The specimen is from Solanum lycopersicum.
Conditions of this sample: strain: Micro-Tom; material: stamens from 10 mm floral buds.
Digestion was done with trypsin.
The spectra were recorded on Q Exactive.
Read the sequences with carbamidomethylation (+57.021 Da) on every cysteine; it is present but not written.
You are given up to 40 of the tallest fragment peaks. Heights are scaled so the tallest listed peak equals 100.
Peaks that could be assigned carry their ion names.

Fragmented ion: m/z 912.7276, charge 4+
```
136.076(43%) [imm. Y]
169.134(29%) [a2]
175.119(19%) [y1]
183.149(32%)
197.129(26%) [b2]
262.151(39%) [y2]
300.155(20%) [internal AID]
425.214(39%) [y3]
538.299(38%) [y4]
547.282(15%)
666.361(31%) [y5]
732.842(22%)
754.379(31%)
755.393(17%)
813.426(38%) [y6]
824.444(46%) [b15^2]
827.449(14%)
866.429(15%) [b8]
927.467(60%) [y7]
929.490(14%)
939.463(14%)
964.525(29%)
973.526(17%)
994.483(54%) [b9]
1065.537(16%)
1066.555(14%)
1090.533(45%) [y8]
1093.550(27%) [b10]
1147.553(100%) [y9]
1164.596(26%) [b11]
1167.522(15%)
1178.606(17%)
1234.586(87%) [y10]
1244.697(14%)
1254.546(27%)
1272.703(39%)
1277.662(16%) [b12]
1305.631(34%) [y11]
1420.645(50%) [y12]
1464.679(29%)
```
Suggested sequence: VPPNEESLQVAINKQPISVAIDASGYNFQLYSR
Estimated probability: 99%
PTMs: none
Calculated monoisotopic mass: 3646.8631 Da
Error: +5.0 ppm
Matched intensity: 70%
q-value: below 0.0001
Taxon: Solanum lycopersicum
Observed mass: 3646.881 Da
Order not shown by the fragments: V1-P2, P3-L8, N13-Q15, P16-I21